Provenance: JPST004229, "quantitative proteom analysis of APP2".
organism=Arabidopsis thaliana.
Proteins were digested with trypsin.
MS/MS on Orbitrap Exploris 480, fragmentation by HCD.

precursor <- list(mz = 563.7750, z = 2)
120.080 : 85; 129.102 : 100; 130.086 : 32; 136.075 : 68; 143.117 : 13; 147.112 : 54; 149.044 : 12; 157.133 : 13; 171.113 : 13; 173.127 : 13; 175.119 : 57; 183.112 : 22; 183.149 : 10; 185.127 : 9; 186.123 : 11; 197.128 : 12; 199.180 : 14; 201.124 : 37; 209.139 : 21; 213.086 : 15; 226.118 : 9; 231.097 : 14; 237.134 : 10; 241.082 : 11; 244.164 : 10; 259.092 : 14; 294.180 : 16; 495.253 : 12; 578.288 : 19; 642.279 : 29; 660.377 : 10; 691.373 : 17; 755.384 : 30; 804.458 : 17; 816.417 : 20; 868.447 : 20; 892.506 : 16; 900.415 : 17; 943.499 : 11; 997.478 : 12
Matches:
1. EELIM(ox)NSFK 0.99
Modified residues: oxidation on M5; Calculated mass: 1125.5376 Da; Precursor error: -1.9 ppm; Share of listed intensity explained: 51%; Backbone bonds with an ion: 6 of 8; Measured neutral mass: 1125.535 Da; Residues the ladder does not order: N6-S7
Labelled peaks: immonium F = 120.080, y1-H2O = 129.102, y1-NH3 = 130.086, y1 = 147.112, a2 = 231.097, b2-H2O = 241.082, b2 = 259.092, y2 = 294.180, y4 = 495.253, y5-CH4SO = 578.288, y5 = 642.279, y6-CH4SO = 691.373, y6 = 755.384, y7-CH4SO = 804.458, y7 = 868.447